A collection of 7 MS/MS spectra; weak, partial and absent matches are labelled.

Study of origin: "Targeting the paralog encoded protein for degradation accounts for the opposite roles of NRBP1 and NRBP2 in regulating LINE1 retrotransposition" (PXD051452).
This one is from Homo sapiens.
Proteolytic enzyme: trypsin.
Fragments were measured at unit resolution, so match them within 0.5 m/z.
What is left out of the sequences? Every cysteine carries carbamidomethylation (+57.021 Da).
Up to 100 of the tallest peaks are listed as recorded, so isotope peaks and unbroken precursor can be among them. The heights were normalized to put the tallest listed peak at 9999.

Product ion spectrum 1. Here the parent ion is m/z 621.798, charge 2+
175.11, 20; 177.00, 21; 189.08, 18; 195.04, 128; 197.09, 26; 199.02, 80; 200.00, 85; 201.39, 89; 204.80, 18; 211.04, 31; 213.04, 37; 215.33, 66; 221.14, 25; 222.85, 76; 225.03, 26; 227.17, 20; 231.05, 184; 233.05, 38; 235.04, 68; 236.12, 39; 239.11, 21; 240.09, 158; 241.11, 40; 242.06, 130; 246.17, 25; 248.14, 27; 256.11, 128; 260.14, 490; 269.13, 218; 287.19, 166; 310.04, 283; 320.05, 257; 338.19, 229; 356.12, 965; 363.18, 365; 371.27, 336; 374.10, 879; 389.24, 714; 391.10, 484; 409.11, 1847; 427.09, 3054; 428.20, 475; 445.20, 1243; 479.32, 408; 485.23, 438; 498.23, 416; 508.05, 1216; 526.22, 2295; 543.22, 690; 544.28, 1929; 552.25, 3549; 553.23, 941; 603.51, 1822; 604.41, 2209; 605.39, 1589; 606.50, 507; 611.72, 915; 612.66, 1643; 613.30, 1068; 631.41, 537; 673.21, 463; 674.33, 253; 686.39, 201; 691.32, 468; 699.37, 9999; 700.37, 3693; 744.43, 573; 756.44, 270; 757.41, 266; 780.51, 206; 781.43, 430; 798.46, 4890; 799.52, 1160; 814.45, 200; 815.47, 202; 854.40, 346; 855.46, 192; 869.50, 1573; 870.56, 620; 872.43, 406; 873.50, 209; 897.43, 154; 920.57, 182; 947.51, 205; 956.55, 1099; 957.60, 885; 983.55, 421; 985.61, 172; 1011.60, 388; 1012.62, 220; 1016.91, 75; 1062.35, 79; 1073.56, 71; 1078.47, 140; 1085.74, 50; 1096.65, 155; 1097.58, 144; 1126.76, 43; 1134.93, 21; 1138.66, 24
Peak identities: 260.14 y2 | 269.13 b2-18 | 356.12 b3-18 | 371.27 y3-18 | 374.10 b3 | 389.24 y3 | 427.09 b4-18 | 428.20 b4-18 M+1 | 445.20 b4 | 526.22 b5-18 | 544.28 b5 | 552.25 y4 | 553.23 y4 M+1 | 612.66 p-18^2 | 673.21 b6-18 | 691.32 b6 | 699.37 y5 | 700.37 y5 M+1 | 780.51 y6-18 | 781.43 y6-17 | 798.46 y6 | 799.52 y6 M+1 | 854.40 b7 | 855.46 b7 M+1 | 869.50 y7 | 870.56 y7 M+1 | 956.55 y8 | 983.55 b8
Best hit: [Acetyl]-EDSAVFYELK (moderate, 80%) / something unlisted (very low, 20%)

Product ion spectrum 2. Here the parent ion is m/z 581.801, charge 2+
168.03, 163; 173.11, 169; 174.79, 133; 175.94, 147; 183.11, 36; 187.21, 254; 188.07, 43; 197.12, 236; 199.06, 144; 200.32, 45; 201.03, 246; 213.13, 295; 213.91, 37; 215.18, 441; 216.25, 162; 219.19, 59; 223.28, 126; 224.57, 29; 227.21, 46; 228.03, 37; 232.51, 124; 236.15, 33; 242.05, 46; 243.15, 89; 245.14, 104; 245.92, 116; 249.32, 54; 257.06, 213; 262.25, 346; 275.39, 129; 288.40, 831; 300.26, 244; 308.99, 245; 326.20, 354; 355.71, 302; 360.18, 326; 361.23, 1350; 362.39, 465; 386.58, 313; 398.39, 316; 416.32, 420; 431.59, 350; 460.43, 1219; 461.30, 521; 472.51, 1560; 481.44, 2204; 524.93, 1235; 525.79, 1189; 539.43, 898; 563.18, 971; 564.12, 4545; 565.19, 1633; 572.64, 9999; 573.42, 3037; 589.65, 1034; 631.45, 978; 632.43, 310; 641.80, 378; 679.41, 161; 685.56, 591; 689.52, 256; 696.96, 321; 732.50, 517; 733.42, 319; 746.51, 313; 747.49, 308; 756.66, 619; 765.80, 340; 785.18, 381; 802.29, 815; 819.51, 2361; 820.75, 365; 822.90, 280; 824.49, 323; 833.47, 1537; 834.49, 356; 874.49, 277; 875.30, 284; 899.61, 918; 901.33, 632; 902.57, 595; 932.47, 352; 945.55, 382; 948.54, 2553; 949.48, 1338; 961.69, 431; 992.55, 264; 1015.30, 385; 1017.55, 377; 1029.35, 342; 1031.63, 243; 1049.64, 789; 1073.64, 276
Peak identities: 187.21 a2 | 197.12 b2-18 | 215.18 b2 | 262.25 y2 | 326.20 b3-18 | 361.23 y3 | 362.39 y3 M+1 | 460.43 y4 | 461.30 y4 M+1 | 572.64 p-18^2 | 589.65 y5 | 732.50 y6 | 733.42 y6 M+1 | 802.29 b7 | 819.51 y7 | 948.54 y8 | 949.48 y8 M+1 | 1031.63 y9-18 | 1049.64 y9
Best hit: ITESE[Methyl]EVVSR (moderate, 80%) / ITESEE[Methyl]VVSR (very low, 10%)

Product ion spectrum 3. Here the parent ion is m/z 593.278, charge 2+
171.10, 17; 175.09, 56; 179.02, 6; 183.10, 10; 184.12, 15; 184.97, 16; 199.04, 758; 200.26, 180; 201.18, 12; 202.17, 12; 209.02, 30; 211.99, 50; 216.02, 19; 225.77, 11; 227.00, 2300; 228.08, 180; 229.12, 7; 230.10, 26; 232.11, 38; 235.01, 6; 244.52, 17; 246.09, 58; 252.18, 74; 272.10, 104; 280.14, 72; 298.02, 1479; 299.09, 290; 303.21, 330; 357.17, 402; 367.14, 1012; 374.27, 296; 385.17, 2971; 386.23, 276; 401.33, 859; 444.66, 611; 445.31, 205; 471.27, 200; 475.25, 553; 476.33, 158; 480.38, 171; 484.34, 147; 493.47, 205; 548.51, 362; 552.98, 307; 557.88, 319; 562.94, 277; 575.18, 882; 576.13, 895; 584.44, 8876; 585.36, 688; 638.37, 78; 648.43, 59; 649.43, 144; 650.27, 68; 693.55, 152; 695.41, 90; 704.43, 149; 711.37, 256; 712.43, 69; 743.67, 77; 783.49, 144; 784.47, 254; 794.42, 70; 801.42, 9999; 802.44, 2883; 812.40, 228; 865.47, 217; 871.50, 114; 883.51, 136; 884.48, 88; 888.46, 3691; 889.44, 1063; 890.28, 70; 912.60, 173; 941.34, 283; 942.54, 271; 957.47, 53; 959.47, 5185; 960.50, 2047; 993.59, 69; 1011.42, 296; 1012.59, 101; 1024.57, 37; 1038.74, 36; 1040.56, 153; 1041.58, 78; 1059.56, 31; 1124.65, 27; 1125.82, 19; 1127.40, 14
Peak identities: 199.04 a2 | 227.00 b2 | 298.02 b3 | 303.21 y3 | 367.14 b4-18 | 374.27 y4 | 385.17 b4 | 386.23 b4 M+1 | 401.33 y8^2 | 444.66 y9^2 | 471.27 y10-18^2 | 475.25 y5 | 476.33 y5 M+1 | 584.44 p-18^2 | 711.37 b7 | 712.43 b7 M+1 | 801.42 y8 | 802.44 y8 M+1 | 812.40 b8 | 865.47 b9-18 | 888.46 y9 | 889.44 y9 M+1 | 959.47 y10 | 960.50 y10 M+1 | 1011.42 b11 | 1012.59 b11 M+1
Best hit: [Delta:H(2)C(2)]-AEASPNDTAGAR (moderate, 65%) / something unlisted (very low, 35%)

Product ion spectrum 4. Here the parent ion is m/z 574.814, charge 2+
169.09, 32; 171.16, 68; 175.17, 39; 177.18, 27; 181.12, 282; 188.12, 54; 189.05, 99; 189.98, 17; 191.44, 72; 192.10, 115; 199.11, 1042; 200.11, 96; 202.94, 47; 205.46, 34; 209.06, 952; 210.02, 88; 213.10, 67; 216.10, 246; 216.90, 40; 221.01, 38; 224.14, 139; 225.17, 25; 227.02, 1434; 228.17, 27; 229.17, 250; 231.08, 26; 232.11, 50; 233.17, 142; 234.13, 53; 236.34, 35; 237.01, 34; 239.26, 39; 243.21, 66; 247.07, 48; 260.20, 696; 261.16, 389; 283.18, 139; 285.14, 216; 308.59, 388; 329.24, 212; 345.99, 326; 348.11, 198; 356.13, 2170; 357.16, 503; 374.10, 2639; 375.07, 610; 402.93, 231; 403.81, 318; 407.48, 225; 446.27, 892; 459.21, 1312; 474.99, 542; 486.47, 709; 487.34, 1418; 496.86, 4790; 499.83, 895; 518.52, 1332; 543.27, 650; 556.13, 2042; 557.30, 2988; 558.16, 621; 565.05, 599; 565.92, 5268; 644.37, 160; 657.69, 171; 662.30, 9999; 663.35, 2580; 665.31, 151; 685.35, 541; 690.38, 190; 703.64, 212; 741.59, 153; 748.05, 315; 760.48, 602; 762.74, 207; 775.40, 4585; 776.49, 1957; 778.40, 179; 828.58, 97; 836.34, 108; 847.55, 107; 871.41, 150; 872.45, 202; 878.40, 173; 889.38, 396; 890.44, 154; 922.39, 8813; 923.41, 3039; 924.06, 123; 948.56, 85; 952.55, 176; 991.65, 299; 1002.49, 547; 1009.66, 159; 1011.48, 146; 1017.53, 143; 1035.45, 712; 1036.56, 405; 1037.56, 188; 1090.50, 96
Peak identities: 199.11 a2 | 209.06 b2-18 | 227.02 b2 | 260.20 y2 | 356.13 b3-18 | 357.16 b3-18 M+1 | 374.10 b3 | 375.07 b3 M+1 | 446.27 y4 | 459.21 a4 | 487.34 b4 | 556.13 b5-18 | 557.30 y5-18 | 565.92 p-18^2 | 662.30 y6 | 663.35 y6 M+1 | 685.35 b6-18 | 760.48 b7 | 775.40 y7 | 776.49 y7 M+1 | 889.38 b8 | 890.44 b8 M+1 | 922.39 y8 | 923.41 y8 M+1 | 1002.49 b9
Best hit: [Delta:H(2)C(2)]-LSFISEGEIK (very low, 35%) / something unlisted (moderate, 65%)

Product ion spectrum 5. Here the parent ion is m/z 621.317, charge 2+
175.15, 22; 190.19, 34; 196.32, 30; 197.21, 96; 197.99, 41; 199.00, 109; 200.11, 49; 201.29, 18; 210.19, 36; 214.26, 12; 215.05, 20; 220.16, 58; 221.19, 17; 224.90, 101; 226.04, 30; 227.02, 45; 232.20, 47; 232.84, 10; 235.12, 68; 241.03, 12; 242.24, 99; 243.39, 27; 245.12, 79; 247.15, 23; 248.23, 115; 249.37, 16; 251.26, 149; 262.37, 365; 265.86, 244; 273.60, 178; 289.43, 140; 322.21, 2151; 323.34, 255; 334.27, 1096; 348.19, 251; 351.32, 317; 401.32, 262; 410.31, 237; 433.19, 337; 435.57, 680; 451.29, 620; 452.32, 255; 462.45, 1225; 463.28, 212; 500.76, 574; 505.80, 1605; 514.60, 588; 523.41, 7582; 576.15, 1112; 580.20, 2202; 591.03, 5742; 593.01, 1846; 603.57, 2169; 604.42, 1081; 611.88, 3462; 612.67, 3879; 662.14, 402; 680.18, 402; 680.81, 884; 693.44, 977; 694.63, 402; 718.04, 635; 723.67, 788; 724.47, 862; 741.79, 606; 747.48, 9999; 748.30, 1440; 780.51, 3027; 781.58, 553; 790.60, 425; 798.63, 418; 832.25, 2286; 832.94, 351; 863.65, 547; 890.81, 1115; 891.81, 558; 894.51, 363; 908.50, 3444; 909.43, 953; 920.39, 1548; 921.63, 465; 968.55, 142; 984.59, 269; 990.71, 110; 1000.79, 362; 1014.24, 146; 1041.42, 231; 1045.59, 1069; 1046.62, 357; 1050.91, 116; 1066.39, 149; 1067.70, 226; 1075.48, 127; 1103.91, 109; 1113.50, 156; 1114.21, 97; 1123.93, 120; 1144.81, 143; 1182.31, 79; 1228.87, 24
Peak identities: 322.21 y2 | 334.27 b3 | 451.29 y3 | 452.32 y3 M+1 | 462.45 b4 | 463.28 b4 M+1 | 523.41 y8^2 | 580.20 y9^2 or y4 | 612.67 p-18^2 | 693.44 y5 | 694.63 y5 M+1 | 780.51 y6 | 781.58 y6 M+1 | 908.50 y7 | 909.43 y7 M+1 | 920.39 b8 | 1045.59 y8 | 1046.62 y8 M+1 | 1067.70 b9
Best hit: [Delta:H(2)C(2)]-GLHQSIEEFR (moderate, 75%) / something unlisted (very low, 25%)

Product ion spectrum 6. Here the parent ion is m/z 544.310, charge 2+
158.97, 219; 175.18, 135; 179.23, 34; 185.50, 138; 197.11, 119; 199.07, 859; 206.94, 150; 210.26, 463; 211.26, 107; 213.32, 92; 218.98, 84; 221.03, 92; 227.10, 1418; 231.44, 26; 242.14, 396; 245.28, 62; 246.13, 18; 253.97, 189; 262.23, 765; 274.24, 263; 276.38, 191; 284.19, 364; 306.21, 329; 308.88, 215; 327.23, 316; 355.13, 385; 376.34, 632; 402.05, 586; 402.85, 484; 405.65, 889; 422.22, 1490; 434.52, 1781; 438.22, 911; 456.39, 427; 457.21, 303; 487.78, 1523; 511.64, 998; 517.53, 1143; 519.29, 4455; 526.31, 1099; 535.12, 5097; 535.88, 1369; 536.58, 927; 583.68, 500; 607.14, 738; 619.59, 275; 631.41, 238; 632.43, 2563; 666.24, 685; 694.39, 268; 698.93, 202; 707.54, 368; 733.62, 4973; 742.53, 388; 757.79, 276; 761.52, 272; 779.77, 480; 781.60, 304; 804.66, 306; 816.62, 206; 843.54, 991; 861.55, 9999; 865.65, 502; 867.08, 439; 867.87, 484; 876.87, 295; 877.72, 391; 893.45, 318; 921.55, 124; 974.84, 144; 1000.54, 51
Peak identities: 175.18 y1 | 227.10 b2 | 262.23 y2 | 284.19 b3 | 327.23 a4 | 376.34 y3 | 422.22 y8-18^2 | 438.22 b5-18 | 456.39 b5 | 487.78 y9^2 | 519.29 y4 | 535.12 p-18^2 | 632.43 y5 | 733.62 y6 | 843.54 y8-18 | 861.55 y8
Best hit: ILGATIE[Methyl]NSR (high, 90%)
Bonds covered: 9 of 9

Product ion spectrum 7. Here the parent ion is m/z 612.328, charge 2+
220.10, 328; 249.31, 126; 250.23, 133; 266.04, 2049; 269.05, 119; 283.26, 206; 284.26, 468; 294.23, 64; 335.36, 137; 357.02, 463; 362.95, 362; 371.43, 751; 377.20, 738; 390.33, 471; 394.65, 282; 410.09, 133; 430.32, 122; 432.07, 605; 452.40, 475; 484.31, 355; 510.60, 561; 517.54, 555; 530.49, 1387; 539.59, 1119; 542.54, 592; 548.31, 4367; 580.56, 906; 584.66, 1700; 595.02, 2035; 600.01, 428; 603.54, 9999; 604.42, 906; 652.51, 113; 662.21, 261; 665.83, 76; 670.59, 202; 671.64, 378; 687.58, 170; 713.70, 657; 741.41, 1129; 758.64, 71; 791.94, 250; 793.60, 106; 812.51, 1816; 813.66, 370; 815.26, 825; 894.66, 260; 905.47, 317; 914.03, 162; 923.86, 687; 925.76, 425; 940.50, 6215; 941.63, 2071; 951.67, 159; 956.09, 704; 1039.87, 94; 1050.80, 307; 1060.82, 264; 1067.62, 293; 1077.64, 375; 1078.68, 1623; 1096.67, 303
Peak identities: 266.04 y2-18 | 284.26 y2 | 530.49 b9-18^2 | 539.59 b9^2 | 603.54 p-18^2 | 670.59 b5 | 741.41 b6 | 812.51 b7 | 813.66 b7 M+1 | 940.50 b8 | 941.63 b8 M+1 | 1067.62 y9 | 1077.64 b9
Best hit: RLE[Methyl]EQAAQHK (moderate, 65%) / RLEE[Methyl]QAAQHK (very low, 25%)